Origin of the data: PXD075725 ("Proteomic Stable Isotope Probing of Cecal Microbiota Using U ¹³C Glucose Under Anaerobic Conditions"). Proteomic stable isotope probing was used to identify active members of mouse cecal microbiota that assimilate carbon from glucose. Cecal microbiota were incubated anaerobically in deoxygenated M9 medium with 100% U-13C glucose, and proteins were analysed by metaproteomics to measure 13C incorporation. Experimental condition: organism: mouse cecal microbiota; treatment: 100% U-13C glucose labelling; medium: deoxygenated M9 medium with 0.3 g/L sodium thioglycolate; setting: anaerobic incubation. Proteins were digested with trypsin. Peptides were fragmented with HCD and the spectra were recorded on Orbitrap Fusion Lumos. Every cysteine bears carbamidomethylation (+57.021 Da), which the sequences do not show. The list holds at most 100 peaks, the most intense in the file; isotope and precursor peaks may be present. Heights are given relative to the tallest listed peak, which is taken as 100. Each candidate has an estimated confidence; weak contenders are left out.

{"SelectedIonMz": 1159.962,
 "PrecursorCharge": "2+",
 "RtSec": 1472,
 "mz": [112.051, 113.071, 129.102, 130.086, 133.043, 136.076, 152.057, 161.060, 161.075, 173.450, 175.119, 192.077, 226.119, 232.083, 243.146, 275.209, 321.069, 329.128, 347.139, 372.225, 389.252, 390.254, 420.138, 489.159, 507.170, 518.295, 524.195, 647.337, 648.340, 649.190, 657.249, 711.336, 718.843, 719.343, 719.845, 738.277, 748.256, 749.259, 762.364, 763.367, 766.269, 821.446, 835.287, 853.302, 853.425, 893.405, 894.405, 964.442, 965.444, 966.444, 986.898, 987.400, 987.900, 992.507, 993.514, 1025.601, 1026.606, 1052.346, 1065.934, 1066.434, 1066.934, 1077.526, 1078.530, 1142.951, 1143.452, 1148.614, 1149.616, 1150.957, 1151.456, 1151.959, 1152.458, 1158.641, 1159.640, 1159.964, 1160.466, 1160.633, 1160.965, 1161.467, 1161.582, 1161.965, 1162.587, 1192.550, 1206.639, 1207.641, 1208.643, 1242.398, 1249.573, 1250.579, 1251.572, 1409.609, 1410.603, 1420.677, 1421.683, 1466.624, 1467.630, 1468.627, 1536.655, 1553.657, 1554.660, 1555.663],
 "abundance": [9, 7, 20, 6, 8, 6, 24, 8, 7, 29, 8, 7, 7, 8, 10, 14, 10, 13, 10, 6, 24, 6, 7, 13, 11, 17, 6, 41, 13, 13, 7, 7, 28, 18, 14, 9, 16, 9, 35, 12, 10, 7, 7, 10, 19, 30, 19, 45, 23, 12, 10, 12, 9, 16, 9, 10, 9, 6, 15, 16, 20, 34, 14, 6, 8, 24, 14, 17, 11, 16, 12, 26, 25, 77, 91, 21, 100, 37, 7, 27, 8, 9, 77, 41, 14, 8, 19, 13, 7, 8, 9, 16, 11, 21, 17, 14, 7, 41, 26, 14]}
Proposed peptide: GMGTCCVSGCGDIAMDEENKK, 0.99
PTMs: only the fixed ones
Chemical formula: C88H147N27O36S5
Monoisotopic mass: 2317.9106 Da
Observed mass: 2317.909 Da
Residues whose order the peaks leave open: G1-M2, G3-T4, C6-V7
Assignments:
  1160.965 parent^2 iso2
  1160.466 parent^2 iso1
  1159.964 parent^2
  964.442 y8
  647.337 y5
  1553.657 y14
  1161.467 parent^2 iso3
  762.364 y6
  1077.526 y9
  893.405 y7
  1554.660 y14 iso1
  389.252 y3
  965.444 y8 iso1
  1466.624 y13
  1066.934 y19^2 iso2
  129.102 y1-18
  1249.573 y11
  894.405 y7 iso1
  1467.630 y13 iso1
  518.295 y4
  1150.957 parent-18^2
  1066.434 y19^2 iso1
  1151.959 parent-18^2 iso2
  748.256 b7-18
  1065.934 y19^2
  1555.663 y14 iso2
  1468.627 y13 iso2
  275.209 y2
  1078.530 y9 iso1
  329.128 b4-18
  489.159 b5-18
  648.340 y5 iso1
  649.190 b6-18
  1250.579 y11 iso1
  763.367 y6 iso1
  966.444 y8 iso2
  1152.458 parent-18^2 iso3
  987.400 y17^2 iso1
  507.170 b5
  1151.456 parent-18^2 iso1
  321.069 internal-CC
  243.146 internal-NK
  347.139 b4
  986.898 y17^2
  766.269 b7
  853.302 b8
  987.900 y17^2 iso2
  738.277 a7
  1192.550 y10
  1410.603 y12 iso1
  749.259 b7-18 iso1
  1409.609 y12
  133.043 imm C(cam)
  1242.398 b12
  161.075 a2
  835.287 b8-18
  1251.572 y11 iso2
  420.138 internal-CCV
  390.254 y3 iso1
  372.225 y3-17
  130.086 y1-17
  1052.346 b10-18